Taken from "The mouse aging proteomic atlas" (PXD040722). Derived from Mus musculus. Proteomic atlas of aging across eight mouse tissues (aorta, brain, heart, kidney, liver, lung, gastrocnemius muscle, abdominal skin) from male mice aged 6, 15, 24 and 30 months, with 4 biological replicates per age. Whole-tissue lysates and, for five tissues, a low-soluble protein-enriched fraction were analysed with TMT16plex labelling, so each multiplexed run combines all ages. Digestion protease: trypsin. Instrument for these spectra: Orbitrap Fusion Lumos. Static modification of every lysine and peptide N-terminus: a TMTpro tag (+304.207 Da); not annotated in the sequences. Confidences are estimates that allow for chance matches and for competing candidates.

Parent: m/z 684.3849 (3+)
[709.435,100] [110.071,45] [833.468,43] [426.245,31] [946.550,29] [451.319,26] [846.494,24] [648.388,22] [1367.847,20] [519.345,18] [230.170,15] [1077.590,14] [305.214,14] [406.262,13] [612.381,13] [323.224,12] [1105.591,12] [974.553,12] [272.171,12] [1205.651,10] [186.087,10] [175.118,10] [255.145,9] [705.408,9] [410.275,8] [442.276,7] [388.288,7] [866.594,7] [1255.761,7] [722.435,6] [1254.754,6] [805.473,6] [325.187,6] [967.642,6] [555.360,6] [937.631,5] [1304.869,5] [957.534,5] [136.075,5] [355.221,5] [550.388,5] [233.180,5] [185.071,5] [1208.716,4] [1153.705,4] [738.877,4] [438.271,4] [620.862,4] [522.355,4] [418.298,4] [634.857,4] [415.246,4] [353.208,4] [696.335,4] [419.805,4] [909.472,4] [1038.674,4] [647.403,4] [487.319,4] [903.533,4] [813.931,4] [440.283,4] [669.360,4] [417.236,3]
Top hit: TLEGQLMQHPGLGIPR
Assignment confidence: very strong, 99%
Mods: only the fixed ones
Calculated mass: 2050.1318 Da
Precursor mass error: +0.5 ppm
Protein match: Unconventional myosin-XVIIIa (Myo18a, Q9JMH9)
Residues: 171-186
Taxon: Mus musculus
Observed mass: 2050.133 Da
Order not shown by the fragments: G13-I14
Ions assigned: 110.071 -> imm. H | 175.118 -> y1 | 186.087 -> GQ internal | 255.145 -> y2-NH3 | 272.171 -> y2 | 305.214 -> tag ion | 325.187 -> PGLG internal | 355.221 -> y7++ | 406.262 -> b1 | 438.271 -> PGLGI internal | 442.276 -> y4 | 519.345 -> b2 | 555.360 -> y5 | 612.381 -> y6 | 648.388 -> b3 | 705.408 -> b4 | 709.435 -> y7 | 805.473 -> a5 | 833.468 -> b5 | 846.494 -> y8 | 946.550 -> b6 | 957.534 -> y9-NH3 | 974.553 -> y9 | 1077.590 -> b7 | 1105.591 -> y10 | 1205.651 -> b8